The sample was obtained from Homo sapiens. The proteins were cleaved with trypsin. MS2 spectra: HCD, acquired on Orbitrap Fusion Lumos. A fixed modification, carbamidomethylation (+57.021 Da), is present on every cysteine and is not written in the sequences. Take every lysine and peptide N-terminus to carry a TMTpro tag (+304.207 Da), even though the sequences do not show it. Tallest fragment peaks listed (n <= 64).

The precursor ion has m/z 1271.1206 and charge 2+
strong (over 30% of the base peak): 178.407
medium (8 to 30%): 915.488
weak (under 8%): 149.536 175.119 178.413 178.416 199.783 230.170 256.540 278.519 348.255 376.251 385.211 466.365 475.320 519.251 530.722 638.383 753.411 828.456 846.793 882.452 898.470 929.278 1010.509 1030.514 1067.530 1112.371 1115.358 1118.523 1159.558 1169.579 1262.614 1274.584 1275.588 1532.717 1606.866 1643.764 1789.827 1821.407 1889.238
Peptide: AVYDEQGTVDEDSPVLTQDR
Assignment confidence: high
Elemental formula: C101[13C]7H170N26[15N]2O42; Precursor error: +2.5 ppm; Bond coverage: 14 of 19; Protein match: DnaJ homolog subfamily C member 9 (DNAJC9, Q8WXX5); Position in protein: 76-95; Measured neutral mass: 2540.227 Da; Order not shown by the fragments: T8-V9, P14-L16, T17-D19
Fragment matches: 175.119 (y(1)), 348.255 (a(1)), 376.251 (b(1)), 475.320 (b(2)), 519.251 (y(4)), 638.383 (b(3)), 753.411 (b(4)), 828.456 (y(7)), 882.452 (b(5)), 898.470 (y(8)-NH3), 915.488 (y(8)), 1010.509 (b(6)), 1030.514 (y(9)), 1067.530 (b(7)), 1159.558 (y(10)), 1262.614 (precursor-NH3++), 1274.584 (y(11)), 1275.588 (y(11) isotope)